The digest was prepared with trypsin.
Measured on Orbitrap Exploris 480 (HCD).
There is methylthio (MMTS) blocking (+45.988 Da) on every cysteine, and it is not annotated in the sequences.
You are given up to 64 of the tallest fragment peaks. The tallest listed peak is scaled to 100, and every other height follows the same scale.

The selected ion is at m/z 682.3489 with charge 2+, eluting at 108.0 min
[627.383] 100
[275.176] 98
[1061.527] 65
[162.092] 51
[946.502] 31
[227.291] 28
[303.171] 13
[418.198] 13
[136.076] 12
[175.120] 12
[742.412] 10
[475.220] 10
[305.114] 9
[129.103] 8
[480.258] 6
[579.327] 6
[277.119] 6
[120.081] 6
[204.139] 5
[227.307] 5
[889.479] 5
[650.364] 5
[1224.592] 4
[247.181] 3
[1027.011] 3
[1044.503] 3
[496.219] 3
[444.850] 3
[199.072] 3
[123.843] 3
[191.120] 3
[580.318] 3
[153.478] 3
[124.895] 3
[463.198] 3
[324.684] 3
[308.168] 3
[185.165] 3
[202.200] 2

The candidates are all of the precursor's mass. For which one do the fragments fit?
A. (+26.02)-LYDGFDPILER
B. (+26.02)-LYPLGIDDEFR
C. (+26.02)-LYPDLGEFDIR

A, i.e. (+26.02)-LYDGFDPILER.

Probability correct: 85%
Peak annotations: y5+ = 627.383, a2+ = 275.176, y9+ = 1061.527, y8+ = 946.502, b2+ = 303.171, b3+ = 418.198, Imm-Y = 136.076, y1+ = 175.120, y6+ = 742.412, b4+ = 475.220, Imm-F = 120.081, y7+ = 889.479, y10+ = 1224.592, y9-NH3+ = 1044.503